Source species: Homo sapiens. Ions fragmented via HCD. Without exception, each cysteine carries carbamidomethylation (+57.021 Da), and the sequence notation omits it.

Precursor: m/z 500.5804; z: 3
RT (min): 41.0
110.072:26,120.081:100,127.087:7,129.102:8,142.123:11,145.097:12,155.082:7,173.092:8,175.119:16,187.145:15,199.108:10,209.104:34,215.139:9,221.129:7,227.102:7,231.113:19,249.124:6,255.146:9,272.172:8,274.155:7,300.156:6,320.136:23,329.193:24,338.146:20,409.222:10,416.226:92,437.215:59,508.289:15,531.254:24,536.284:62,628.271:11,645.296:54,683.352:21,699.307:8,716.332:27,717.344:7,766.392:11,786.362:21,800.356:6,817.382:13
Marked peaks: 175.119: y1+ +R, 272.172: y2+ +P, 329.193: y3+ +G, 416.226: y4+ +S, 531.254: y5+ +D, 645.296: y6+ +N, 716.332: y7+ +A, 817.382: y8+ +T, 209.104: b2+ +HA, 338.146: b3+ +E, 437.215: b4+ +V, 536.284: b5+ +V, 683.352: b6+ +F, 255.146: y2-NH3+, 628.271: y6-NH3+, 699.307: y7-NH3+, 800.356: y8-NH3+, 320.136: b3-H2O+, 766.392: b7-H2O+, 409.222: a4+, 508.289: a5+, 127.087: int. GP-CO, 145.097: int. TA-CO, 155.082: int. GP, 173.092: int. TA, 221.129: int. FT-CO, 231.113: int. FT-H2O, 249.124: int. FT, 300.156: int. AEV, 110.072: immonium H, 120.081: immonium F
Peptide call: HAEVVFTANDSGPR
How sure: near certain
Other contenders: none close
Formula: C64H98N20O22 | Theoretical neutral mass: 1498.7165 Da | Share of listed intensity explained: 89% | Protein match: Transthyretin (TTR, P02766) | Species: Homo sapiens | Precursor neutral mass: 1498.719 Da